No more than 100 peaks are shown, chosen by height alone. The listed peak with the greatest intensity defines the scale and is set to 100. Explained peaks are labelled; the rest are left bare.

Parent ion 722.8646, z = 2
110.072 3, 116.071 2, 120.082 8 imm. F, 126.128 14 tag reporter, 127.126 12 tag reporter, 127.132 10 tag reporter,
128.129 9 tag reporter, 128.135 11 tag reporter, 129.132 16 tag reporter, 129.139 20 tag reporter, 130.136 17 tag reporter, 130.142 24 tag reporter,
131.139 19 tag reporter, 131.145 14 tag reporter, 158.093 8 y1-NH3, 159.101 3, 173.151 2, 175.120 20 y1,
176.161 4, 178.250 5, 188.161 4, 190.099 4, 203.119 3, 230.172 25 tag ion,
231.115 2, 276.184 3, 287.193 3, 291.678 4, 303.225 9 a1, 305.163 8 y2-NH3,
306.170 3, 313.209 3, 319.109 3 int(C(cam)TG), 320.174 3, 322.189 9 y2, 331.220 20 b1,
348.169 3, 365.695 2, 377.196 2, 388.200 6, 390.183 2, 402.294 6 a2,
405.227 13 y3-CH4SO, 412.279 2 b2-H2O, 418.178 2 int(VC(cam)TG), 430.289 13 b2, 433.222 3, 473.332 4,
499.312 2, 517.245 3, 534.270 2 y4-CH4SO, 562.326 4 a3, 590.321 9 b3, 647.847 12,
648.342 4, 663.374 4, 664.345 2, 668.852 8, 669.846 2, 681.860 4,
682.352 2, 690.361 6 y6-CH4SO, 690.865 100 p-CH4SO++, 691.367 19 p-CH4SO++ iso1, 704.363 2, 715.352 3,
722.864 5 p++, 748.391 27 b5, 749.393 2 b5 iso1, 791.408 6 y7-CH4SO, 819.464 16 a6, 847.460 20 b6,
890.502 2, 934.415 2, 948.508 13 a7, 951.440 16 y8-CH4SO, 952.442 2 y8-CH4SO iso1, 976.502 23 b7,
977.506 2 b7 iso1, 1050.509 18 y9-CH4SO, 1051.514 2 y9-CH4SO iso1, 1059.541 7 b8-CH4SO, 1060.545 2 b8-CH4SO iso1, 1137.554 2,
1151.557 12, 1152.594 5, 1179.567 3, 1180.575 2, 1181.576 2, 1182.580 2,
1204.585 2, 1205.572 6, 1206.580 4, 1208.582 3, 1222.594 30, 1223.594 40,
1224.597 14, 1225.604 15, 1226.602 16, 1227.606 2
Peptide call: (tmt)-TVC(cam)TGVEM(ox)FR - 0.99
Chemical formula: C58[13C]4H102N15[15N]O19S2
Calculated mass: 1443.7053 Da
Precursor error: +6.5 ppm
Explained intensity: 69%
Observed mass: 1443.715 Da

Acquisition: The sample was sourced from Desulfitobacterium hafniense DCB-2. Protease: trypsin. Note that the data were acquired on Orbitrap Fusion Lumos with HCD fragmentation.